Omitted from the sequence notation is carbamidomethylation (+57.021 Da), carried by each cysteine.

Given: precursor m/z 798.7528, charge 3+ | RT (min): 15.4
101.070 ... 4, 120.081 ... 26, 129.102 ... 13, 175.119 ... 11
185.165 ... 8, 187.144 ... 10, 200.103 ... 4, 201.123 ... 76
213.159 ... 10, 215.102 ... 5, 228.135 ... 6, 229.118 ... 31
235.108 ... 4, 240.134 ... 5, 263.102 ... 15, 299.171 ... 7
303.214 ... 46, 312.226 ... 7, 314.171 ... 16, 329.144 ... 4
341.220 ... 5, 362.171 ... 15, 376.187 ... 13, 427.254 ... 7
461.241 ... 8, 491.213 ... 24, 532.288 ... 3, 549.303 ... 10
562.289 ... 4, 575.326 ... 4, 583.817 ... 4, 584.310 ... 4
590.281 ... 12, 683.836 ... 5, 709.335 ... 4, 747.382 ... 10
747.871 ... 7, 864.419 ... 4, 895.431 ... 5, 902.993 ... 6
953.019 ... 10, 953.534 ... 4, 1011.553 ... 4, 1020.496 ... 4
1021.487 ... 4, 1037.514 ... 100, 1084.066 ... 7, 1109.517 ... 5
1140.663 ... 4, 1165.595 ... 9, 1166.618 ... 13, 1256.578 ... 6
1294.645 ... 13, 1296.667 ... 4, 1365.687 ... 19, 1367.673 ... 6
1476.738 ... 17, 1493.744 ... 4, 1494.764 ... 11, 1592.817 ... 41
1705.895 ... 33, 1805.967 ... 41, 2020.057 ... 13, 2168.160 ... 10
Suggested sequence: DLFDVVIVQAEKPNFFNDKR, near certain, 99%
Formula: C110H168N28O32; Bonds covered: 13 of 19; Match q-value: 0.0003; Measured neutral mass: 2393.237 Da; Order not shown by the fragments: D1-L2, E11-K12, P13-F16, N17-D18
Assigned peaks:
| m/z | ion |
|---|---|
| 101.070 | imm Q |
| 120.081 | imm F |
| 175.119 | y1+ |
| 185.165 | int(VI-CO) |
| 200.103 | int(QA) |
| 201.123 | a2+ |
| 213.159 | int(VI) |
| 215.102 | int(DV) |
| 228.135 | int(VQ) |
| 229.118 | b2+ |
| 235.108 | int(FD-CO) |
| 263.102 | int(FD) |
| 299.171 | int(VQA) |
| 303.214 | y2+ |
| 312.226 | int(VVI) |
| 314.171 | int(DVV) |
| 329.144 | int(QAE) |
| 341.220 | int(IVQ) |
| 362.171 | int(FDV) |
| 376.187 | b3+ |
| 427.254 | int(DVVI) |
| 461.241 | int(FDVV) |
| 491.213 | b4+ |
| 532.288 | y4+ |
| 562.289 | a5+ |
| 590.281 | b5+ |
| 747.382 | y12++ |
| 902.993 | y15++ |
| 1011.553 | b9-H2O+ |
| 1020.496 | y8-NH3+ |
| 1037.514 | y8+ |
| 1294.645 | y10+ |
| 1365.687 | y11+ |
| 1493.744 | y12+ |
| 1592.817 | y13+ |
| 1705.895 | y14+ |

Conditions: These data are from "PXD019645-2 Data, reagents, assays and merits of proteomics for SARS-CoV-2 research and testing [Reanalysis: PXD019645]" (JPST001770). The peptides come from proteins digested with trypsin. These spectra were measured on Orbitrap Fusion Lumos.